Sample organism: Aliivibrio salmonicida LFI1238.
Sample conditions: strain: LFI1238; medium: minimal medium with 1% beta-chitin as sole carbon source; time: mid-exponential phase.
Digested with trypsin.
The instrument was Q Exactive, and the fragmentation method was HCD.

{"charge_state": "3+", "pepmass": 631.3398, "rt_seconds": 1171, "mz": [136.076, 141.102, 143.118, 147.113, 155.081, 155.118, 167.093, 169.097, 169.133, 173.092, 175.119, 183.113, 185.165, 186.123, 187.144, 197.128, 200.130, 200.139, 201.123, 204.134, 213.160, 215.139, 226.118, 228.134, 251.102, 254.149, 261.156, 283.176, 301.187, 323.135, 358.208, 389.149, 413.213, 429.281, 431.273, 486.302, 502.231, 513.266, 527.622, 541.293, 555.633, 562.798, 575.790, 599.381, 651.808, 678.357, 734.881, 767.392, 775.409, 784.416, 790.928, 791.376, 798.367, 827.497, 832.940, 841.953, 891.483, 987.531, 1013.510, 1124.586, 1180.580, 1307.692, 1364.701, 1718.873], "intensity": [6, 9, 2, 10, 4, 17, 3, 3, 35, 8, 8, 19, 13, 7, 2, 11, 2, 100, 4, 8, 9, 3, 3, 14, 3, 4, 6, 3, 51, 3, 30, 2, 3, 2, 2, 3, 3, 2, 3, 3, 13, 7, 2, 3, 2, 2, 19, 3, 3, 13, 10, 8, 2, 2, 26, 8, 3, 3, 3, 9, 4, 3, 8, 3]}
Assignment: NIPVGSTVHC[Carbamidomethyl]VELK[Carbamidomethyl]PGK
Match probability: 70%
Fragment annotation: y1+ = 147.113, y2+ = 204.134, y3+ = 301.187, y4+ = 486.302, y5+ = 599.381, y7+ = 827.497, y8+ = 987.531, y9+ = 1124.586, y9++ = 562.798, y13++ = 734.881, y14++ = 784.416, y15++ = 832.940, y15+++ = 555.633, b2+ = 228.134, y2-H2O+ = 186.123, y3-H2O+ = 283.176, y14-H2O++ = 775.409, a2+ = 200.139, internal-PG = 155.081, internal-PV-CO = 169.133, internal-TV-H2O = 183.113, internal-PV = 197.128, internal-TV = 201.123, internal-PVG = 254.149, internal-C[Carbamidomethyl]VE = 389.149, internal-C[Carbamidomethyl]VEL = 502.231